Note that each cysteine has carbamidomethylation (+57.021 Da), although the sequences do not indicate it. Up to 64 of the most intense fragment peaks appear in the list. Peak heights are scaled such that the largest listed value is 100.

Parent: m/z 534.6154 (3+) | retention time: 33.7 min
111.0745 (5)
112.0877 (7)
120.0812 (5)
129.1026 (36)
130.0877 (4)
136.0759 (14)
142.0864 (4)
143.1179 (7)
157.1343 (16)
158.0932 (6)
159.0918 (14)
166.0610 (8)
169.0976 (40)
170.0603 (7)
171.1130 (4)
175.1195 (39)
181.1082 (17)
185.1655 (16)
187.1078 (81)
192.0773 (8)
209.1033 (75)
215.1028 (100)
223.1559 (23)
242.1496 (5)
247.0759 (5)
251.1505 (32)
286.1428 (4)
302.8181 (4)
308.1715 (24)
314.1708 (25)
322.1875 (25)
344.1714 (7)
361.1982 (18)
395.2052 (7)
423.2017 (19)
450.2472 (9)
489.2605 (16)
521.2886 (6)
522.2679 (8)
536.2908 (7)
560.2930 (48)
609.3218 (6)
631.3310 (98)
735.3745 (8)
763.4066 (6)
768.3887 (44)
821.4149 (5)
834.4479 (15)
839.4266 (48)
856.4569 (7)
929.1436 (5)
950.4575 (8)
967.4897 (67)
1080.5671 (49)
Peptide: VDVAHLQAHAAQWR
Estimated confidence: near certain, 99%
Mods: none
Annotation: b2 215.1028 | y5 631.3310 | a2 187.1078 | internal AH 209.1033 | y8 967.4897 | y9 1080.5671 | y7 839.4266 | y4 560.2930 | y6 768.3887 | y1 175.1195 | internal HL 251.1505 | b3 314.1708 | internal AHL 322.1875 | internal VAH 308.1715 | internal HL-28 223.1559 | internal DVAH 423.2017 | y2 361.1982 | internal AH-28 181.1082 | y3 489.2605 | b8 834.4479 | immonium W 159.0918 | internal AHLQ 450.2472 | b5 522.2679 | y8-17 950.4575 | y2-17 344.1714 | immonium R-17 112.0877 | internal VA-28 143.1179 | y10^2 609.3218 | y1-17 158.0932 | b7 763.4066 | internal LQ 242.1496 | internal VA 171.1130

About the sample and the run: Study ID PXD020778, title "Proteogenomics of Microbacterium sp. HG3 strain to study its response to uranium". The sample under study is from Microbacterium sp. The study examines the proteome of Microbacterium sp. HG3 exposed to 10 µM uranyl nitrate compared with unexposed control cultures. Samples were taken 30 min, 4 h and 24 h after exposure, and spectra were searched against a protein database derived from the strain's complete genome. Conditions of this sample: strain: HG3. Protein cleavage by trypsin. Run on Q Exactive HF.